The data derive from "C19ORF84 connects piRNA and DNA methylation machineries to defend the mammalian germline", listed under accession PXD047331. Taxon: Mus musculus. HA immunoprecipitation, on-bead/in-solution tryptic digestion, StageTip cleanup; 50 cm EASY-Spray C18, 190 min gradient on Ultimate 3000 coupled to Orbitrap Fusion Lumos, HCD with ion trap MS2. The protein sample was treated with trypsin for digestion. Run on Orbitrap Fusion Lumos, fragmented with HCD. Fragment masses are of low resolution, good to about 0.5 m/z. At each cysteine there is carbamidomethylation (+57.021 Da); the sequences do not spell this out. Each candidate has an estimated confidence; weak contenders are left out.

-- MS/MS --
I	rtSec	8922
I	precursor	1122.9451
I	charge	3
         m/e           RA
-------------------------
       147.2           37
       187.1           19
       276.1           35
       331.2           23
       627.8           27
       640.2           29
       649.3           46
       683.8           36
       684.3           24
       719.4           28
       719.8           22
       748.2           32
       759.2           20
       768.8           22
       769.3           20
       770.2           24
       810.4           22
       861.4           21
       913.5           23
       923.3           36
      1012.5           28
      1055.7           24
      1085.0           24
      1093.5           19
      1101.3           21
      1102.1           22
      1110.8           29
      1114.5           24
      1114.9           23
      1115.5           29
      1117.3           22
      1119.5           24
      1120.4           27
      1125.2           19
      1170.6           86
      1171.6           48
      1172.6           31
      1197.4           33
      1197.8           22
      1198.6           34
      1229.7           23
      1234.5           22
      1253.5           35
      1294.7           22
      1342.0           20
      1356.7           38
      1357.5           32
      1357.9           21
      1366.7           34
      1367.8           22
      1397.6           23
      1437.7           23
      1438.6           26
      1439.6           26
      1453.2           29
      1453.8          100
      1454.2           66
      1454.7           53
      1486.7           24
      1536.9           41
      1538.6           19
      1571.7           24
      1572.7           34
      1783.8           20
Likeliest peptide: SVFKPIVQIAVIESSESLDCQLLAVTHAGVR
Assignment confidence: 0.90
Next best: nothing close
Mods: only the fixed ones
Formula: C149H248N40O46S
Precursor error: +3.5 ppm
Cleavages seen: 9 of 30
Residues the ladder does not order: S1-V2, F3-K4, P5-Q8, A10-C20, Q21-L22, A24-V25, T26-A28, G29-R31
Identified fragments:
- b2, 187.1
- y3, 331.2
- y6, 640.2
- y8, 810.4
- y9, 923.3
- b9, 1012.5
- a10, 1055.7
- b20(2+), 1102.1
- p-18(3+), 1117.3
- y23(2+), 1234.5
- y27(2+), 1453.8
- b29-18(2+), 1538.6